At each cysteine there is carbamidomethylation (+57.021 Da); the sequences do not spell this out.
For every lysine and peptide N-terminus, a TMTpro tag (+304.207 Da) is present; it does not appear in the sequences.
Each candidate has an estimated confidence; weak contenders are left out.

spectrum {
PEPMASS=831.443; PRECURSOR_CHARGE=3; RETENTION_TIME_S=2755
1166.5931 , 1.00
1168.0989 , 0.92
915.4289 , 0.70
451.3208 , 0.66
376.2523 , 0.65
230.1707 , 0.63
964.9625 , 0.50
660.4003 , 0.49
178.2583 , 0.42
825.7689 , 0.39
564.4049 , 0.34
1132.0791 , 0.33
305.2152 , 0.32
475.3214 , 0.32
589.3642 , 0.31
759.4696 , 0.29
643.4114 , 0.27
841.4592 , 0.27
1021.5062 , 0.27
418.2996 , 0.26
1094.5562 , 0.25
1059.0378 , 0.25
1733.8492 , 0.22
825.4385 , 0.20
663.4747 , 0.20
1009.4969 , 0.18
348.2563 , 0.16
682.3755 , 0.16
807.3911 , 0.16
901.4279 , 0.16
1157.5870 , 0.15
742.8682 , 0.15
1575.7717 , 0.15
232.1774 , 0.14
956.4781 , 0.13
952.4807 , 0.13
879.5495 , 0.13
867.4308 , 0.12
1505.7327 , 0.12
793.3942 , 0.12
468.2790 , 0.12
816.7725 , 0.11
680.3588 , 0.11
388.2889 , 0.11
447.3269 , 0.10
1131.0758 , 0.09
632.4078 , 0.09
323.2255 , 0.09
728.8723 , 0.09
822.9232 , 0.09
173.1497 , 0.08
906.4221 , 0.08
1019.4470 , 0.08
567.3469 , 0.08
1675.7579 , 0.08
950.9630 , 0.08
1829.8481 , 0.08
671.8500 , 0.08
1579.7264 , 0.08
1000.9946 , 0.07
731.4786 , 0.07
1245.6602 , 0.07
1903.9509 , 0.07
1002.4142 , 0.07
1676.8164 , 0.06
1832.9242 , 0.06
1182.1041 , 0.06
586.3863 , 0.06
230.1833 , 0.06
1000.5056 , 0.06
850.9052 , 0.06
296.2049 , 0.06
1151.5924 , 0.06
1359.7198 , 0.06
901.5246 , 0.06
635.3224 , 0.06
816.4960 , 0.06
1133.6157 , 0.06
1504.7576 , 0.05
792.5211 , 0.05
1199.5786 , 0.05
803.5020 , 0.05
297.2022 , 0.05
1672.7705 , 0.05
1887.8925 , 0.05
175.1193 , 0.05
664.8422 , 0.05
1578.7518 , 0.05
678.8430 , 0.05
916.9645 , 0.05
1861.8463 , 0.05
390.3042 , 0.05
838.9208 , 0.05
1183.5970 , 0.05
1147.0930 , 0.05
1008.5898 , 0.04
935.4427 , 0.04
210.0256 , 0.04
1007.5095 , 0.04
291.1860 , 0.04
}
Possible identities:
1) AVNAVGTSENSQESEVIK with a sodium ion in place of a proton (+21.982 Da) (unlocalised), 90%
Protein: Myomesin 2 (Myom2, Q14BI5)
Observed mass: 2491.307 Da
Annotation:
y1	451.3208
y2	564.4049
y3	663.4747
y4	792.5211
y5	879.5495
y8	1245.6602
y9	1359.7198
y9++	680.3588
y11	1575.7717
y12	1676.8164
y12++	838.9208
y13	1733.8492
y13++	867.4308
y14	1832.9242
y14++	916.9645
y15	1903.9509
y15++	952.4807
y15+++	635.3224
y16++	1009.4969
y17++	1059.0378
b1	376.2523
b2	475.3214
b3	589.3642
b4	660.4003
b5	759.4696
b6	816.4960
b9	1133.6157
b15	1829.8481
y9-NH3++	671.8500
y16-H2O++	1000.5056
y16-NH3++	1000.9946
a1	348.2563
a2	447.3269
a4	632.4078
a5	731.4786
p-H2O+++	825.4385
p-NH3+++	825.7689
intact tag	305.2152

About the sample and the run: The sample originates from Mus musculus. The sample: material: heart. Cleaved with trypsin. Fragment spectra were generated by HCD and measured on Orbitrap Fusion Lumos.